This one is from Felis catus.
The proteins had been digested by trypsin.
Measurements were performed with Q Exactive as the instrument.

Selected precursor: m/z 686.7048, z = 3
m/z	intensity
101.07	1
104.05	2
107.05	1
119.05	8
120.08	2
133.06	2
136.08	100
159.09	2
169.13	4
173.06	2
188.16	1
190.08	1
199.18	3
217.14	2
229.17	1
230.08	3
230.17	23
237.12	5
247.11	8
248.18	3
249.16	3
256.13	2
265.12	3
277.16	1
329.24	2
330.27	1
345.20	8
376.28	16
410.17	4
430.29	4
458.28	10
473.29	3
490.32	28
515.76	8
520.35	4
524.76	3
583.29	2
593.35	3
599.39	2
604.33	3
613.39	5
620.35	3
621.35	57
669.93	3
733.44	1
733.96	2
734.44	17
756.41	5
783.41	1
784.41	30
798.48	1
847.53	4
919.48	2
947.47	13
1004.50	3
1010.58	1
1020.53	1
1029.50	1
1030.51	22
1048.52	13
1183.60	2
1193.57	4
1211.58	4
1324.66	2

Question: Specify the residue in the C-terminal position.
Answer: Lysine, symbol K.

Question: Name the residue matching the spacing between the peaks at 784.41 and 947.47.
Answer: Here the gap is 163.06, a match for tyrosine (Y) with its residue mass of 163.06.

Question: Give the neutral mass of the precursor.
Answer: From (m/z − 1.00728) × 3 we get 2057.093 Da.

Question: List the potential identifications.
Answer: {"[TMT6plex]-DIYYYTYLIMNK[TMT6plex]": 0.99}

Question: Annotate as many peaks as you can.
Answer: y1 +K[TMT6plex] 376.28, y2 +N 490.32, y4 +IM 734.44, y5 +L 847.53, y6 +Y 1010.58, b1 +[TMT6plex]-D 345.20, b2 +I 458.28, b4 +YY 784.41, b5 +Y 947.47, b6 +T 1048.52, b7 +Y 1211.58, b8 +L 1324.66, y2-NH3 473.29, y3-NH3 604.33, b6-H2O 1030.51, b7-H2O 1193.57, a2 430.29, a3 593.35, a4 756.41, a5 919.48, a6 1020.53, internal YT-CO 237.12, internal YT-H2O 247.11, internal IY-CO 249.16, internal YT 265.12, internal IY 277.16, immonium M 104.05, immonium Y 136.08, intact tag 230.17

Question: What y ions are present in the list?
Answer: y1, y2, y4, y5 and y6.